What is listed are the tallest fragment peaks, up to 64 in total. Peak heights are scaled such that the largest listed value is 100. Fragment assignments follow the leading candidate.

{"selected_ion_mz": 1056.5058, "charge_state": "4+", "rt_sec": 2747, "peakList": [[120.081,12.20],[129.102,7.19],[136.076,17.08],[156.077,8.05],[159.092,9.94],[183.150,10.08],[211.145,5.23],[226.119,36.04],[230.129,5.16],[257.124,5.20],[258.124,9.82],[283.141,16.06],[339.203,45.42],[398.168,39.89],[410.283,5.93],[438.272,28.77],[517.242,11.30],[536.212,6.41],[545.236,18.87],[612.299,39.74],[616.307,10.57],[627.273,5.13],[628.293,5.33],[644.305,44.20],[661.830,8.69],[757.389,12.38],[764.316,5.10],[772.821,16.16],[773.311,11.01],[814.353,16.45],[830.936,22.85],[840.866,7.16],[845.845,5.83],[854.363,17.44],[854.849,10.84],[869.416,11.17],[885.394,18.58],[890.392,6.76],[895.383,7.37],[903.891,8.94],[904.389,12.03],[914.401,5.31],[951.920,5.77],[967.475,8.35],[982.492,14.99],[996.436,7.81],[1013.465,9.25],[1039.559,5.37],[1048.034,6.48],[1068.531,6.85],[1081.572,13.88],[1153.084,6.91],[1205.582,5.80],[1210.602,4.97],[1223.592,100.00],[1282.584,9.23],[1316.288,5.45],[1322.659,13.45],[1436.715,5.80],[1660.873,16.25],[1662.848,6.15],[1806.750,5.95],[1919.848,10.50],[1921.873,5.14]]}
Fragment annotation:
156.077  y1
257.124  y2
628.293  y5
814.353  y7
885.394  y8
1013.465  y9
1223.592  y11
612.299  y11^2
1322.659  y12
661.830  y12^2
1660.873  y15
830.936  y15^2
258.124  b2
536.212  b4
914.401  b7
772.821  b13^2
854.363  b14^2
1806.750  b15
903.891  b15^2
1919.848  b16
996.436  y9-NH3
1205.582  y11-H2O
764.316  b13-NH3^2
845.845  b14-NH3^2
895.383  b15-NH3^2
951.920  b16-NH3^2
230.129  a2
183.150  internal LP-CO
211.145  internal LP
226.119  internal PQ
283.141  internal PGQ
339.203  internal PQI
398.168  internal PGQD
438.272  internal VPQI
545.236  internal PGQDF
644.305  internal PGQDFV
120.081  immonium F
136.076  immonium Y
159.092  immonium W
904.389  b15^2 iso1
Assignment: WAYDYSKTNENGDYVLPGQDFVPQIVPLQAGEEELTH
Est. probability: 0.90
Modifications: none
Share of listed intensity explained: 77%
Backbone bonds with an ion: 16 of 36
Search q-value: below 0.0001
Source protein: Cytochrome c oxidase subunit I (Celly_1863, F0RCI9)
Protein positions: 565-601
Organism: Cellulophaga lytica
Precursor neutral mass: 4221.994 Da
Order taken from the database: W1-A2, Y3-D4, Y5-K7, T8-D13, P17-V22, P23-I25, P27-L28, G31-E32, E33-L35

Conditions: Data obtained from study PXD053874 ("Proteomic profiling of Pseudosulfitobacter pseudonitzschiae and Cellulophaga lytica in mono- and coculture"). Species listed for the study: Cellulophaga lytica and Pseudosulfitobacter pseudonitzschiae. Sample conditions: material: cells from agar colonies; medium: RMAR agar (1.2% agar). The peptides come from proteins digested with trypsin. Instrument: Orbitrap Exploris 480; fragmentation: HCD.